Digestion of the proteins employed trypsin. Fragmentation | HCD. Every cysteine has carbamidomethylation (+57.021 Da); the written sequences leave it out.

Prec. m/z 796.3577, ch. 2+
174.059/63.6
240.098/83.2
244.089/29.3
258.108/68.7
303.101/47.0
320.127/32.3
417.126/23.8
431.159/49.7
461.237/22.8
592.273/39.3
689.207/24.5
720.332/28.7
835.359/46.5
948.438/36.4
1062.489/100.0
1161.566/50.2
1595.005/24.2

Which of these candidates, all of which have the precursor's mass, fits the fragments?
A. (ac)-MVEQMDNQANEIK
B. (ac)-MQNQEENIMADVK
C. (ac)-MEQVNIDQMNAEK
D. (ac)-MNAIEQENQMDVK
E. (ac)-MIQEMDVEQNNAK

C = (ac)-MEQVNIDQMNAEK. Series b and y, matched ions: 2 for A, 1 for B, 10 for C, 1 for D and 1 for E.

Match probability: 99%
Assigned peaks:
ion	m/z
b1	174.059
internal EQ-H2O	240.098
internal EQ	258.108
b2	303.101
b3	431.159
y4	461.237
y5	592.273
y6	720.332
y7	835.359
y8	948.438
y9	1062.489
y10	1161.566